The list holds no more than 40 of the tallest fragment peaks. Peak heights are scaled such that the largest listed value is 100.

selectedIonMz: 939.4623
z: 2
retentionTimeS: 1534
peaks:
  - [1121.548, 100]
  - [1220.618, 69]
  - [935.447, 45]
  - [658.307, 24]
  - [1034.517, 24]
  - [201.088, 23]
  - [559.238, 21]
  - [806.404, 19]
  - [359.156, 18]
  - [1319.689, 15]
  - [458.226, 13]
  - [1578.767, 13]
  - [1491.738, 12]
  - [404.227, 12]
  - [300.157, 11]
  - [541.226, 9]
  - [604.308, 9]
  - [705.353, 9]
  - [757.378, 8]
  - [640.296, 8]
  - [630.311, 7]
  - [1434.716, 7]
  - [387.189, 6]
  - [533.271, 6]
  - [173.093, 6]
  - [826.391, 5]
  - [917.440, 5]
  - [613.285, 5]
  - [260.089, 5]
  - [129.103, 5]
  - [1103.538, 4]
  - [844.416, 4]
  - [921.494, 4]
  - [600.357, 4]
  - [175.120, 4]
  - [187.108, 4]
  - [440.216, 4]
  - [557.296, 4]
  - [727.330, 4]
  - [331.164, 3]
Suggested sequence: AEVSGDVVSVETTAEGATR - 99%
Formula: C76H128N22O33
Error: +4.6 ppm
Source protein: Putative glutamine transport system permease protein GlnP (DVU_0967, Q72DG2)
Location: 64-82
Protein's organism: Nitratidesulfovibrio vulgaris
Residues the ladder does not order: A1-E2, G16-T18
Peak annotations:
175.12 y(1)
404.23 y(4)
533.27 y(5)
604.31 y(6)
705.35 y(7)
806.40 y(8)
935.45 y(9)
1034.52 y(10)
1121.55 y(11)
1220.62 y(12)
1319.69 y(13)
1434.72 y(14)
1491.74 y(15)
1578.77 y(16)
201.09 b(2)
300.16 b(3)
387.19 b(4)
559.24 b(6)
658.31 b(7)
757.38 b(8)
844.42 b(9)
917.44 y(9)-H2O
1103.54 y(11)-H2O
541.23 b(6)-H2O
640.30 b(7)-H2O
826.39 b(9)-H2O
173.09 a(2)
630.31 a(7)
187.11 internal VS
260.09 internal SGD
359.16 internal VSGD

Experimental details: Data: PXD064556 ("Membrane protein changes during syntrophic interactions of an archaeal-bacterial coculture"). Species in the dataset: Nitratidesulfovibrio vulgaris str. Hildenborough and Methanococcus maripaludis S2. The sample: material: whole cells; medium: CCMA medium, anaerobic, 37 °C; time: stationary phase. The enzyme used for digestion was trypsin. The measurements used Orbitrap Exploris 480 as the mass spectrometer and HCD for fragmentation.